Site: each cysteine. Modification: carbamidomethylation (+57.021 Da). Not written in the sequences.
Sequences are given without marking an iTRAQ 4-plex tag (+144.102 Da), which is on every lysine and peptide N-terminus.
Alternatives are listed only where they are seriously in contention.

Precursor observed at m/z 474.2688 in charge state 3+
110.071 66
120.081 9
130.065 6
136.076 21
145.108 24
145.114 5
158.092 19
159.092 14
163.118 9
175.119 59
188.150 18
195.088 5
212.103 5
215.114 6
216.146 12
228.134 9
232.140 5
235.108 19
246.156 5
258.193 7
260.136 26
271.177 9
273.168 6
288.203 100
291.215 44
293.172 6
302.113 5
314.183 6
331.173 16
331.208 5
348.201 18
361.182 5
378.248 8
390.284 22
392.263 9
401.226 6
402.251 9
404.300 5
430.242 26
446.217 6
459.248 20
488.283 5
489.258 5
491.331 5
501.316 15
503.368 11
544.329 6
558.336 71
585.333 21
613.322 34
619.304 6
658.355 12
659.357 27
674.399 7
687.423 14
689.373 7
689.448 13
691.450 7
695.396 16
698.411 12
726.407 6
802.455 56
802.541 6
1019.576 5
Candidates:
1) AWGPGLHGGIVGR: 99%
Molecular formula: C62[13C]3H101N20[15N]O15 | Intensity explained: 43% | Bonds covered: 11 of 12 | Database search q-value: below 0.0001 | From protein: Filamin-B (Flnb, Q80X90) | Protein positions: 554-566 | Species: Mus musculus | Stretches of unproven order: P4-G5
Assigned peaks:
- y1, 175.119
- y2, 232.140
- y3, 331.208
- y5, 501.316
- y6, 558.336
- y7, 695.396
- y7++, 348.201
- y11, 1019.576
- b1, 216.146
- b3, 459.248
- b5, 613.322
- b6, 726.407
- b9++, 489.258
- y1-NH3, 158.092
- y2-NH3, 215.114
- y3-NH3, 314.183
- a1, 188.150
- a6, 698.411
- int. GPG, 212.103
- int. GGI, 228.134
- H immonium, 110.071
- W immonium, 159.092
- tag ion, 145.108

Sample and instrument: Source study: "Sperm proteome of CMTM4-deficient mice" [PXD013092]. Taxon: Mus musculus. Experimental condition: material: sperm; itraq mix: Cmtm4 knockout and wild type. Protein cleavage by trypsin. Acquisition instrument: Q Exactive.